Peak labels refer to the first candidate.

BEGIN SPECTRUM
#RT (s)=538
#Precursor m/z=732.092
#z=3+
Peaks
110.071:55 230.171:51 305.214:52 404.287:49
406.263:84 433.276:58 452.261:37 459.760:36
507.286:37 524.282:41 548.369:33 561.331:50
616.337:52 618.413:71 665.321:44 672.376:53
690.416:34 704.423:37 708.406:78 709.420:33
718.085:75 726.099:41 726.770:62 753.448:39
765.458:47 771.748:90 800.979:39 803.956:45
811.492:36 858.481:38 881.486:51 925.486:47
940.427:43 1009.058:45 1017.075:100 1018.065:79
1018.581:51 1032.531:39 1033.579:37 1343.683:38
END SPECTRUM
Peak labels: b1 +(tmtpro)-Q = 433.276, b2 +Q = 561.331, b4 2+ +WR = 452.261, b8 2+ = 672.376, precursor-H2O 3+ = 726.099, whole tag = 305.214
Top hit: (tmtpro)-QQWRPVLMAVTEK(tmtpro) (confidence 0.90)
Modified residues: a TMTpro tag on the N-terminus and a TMTpro tag on K13; Theoretical neutral mass: 2193.2589 Da; Intensity explained: 14%; Protein match: Beta-2-syntrophin (SNTB2, Q13425); Protein positions: 343-355; Protein's organism: Homo sapiens; Measured neutral mass: 2193.254 Da

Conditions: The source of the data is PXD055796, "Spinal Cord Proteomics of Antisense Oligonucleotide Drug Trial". Source organism: Homo sapiens. Sample details: run type: fraction series; material: spinal cord tissue; extract: high-pH reversed-phase peptide fraction; fraction: 28. enzyme=trypsin. Recorded with HCD fragmentation (instrument: Orbitrap Astral).